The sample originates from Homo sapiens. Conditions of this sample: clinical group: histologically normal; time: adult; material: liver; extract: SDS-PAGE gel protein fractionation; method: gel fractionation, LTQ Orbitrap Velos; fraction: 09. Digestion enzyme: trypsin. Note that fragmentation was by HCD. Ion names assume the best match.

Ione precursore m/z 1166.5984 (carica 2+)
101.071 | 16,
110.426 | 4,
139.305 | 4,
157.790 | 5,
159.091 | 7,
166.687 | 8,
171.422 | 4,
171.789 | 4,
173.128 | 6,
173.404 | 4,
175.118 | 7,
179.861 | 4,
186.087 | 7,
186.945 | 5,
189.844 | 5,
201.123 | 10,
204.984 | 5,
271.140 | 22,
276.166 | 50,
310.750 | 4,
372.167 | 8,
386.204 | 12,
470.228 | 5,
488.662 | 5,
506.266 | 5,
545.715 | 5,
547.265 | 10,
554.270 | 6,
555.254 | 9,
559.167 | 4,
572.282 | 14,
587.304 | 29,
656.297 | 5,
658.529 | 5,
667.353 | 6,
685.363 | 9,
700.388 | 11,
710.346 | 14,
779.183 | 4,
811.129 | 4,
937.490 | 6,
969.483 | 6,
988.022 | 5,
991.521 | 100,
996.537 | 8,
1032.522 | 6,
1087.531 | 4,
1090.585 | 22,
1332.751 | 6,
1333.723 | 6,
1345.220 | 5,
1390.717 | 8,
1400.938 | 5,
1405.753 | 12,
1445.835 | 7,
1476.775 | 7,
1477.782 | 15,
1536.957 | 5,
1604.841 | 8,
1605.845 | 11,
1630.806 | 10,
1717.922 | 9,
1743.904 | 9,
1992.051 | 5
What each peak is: 991.521 is y9; 276.166 is y2; 1090.585 is y10; 101.071 is imm Q; 572.282 is b5; 710.346 is y6; 386.204 is b4; 1605.845 is b14-NH3; 201.123 is b2; 1630.806 is y14-NH3; 1743.904 is y15-NH3; 555.254 is b5-NH3; 685.363 is b6; 1604.841 is b14-H2O; 372.167 is internal-GQW; 1390.717 is y12; 186.087 is internal-GQ; 175.118 is y1; 159.091 is imm W; 173.128 is a2; 554.270 is b5-H2O; 667.353 is b6-H2O
Proposed peptide: SLGQWLQEEK(carb)VPAIYGVDTR - almost certain, 99%
Modifications: carbamylation on K10
Formula: C104H162N28O33
Calculated mass: 2331.1859 Da
Organism: Homo sapiens